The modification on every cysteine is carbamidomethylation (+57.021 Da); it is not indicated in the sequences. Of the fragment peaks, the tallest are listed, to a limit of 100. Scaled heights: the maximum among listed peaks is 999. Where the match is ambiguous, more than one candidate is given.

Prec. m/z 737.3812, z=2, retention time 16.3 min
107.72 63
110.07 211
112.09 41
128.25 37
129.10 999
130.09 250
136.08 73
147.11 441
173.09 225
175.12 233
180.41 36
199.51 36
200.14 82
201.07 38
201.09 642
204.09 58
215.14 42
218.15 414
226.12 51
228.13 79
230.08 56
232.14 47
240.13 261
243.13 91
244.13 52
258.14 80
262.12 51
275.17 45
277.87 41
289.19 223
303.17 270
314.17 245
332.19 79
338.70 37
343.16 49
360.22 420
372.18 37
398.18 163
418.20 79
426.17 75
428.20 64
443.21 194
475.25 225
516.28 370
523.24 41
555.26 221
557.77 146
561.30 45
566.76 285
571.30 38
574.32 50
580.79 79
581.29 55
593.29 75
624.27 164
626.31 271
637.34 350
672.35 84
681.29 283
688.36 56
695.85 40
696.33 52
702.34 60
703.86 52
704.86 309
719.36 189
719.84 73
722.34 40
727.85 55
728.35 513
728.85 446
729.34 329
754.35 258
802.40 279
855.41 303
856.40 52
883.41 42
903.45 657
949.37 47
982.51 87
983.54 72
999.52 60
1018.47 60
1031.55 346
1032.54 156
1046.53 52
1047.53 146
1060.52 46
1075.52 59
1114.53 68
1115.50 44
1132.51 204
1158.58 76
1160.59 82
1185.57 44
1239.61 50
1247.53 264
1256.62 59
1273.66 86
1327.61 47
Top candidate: AELEKTNNVDAAAK
Posterior probability: 99%
PTMs: none
Calculated mass: 1472.7471 Da
Intensity explained: 51%
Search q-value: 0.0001
Residues whose order the peaks leave open: A1-E2
Fragment assignments:
129.10: y(1)-H2O
130.09: y(1)-NH3
147.11: y(1)
173.09: a(2)
200.14: y(2)-H2O
201.09: b(2)
215.14: internal EL-CO
218.15: y(2)
240.13: internal EK-H2O
243.13: internal EL
258.14: internal EK
289.19: y(3)
314.17: b(3)
360.22: y(4)
372.18: internal ELE
443.21: b(4)
475.25: y(5)
516.28: y(10)++
557.77: b(10)++
571.30: b(5)
574.32: y(6)
580.79: y(11)++
593.29: b(11)++
637.34: y(12)++
672.35: b(6)
688.36: y(7)
802.40: y(8)
883.41: b(8)-NH3
903.45: y(9)
999.52: b(9)
1031.55: y(10)
1114.53: b(10)
1160.59: y(11)
1185.57: b(11)
1256.62: b(12)
1273.66: y(12)

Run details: The digest was prepared with trypsin.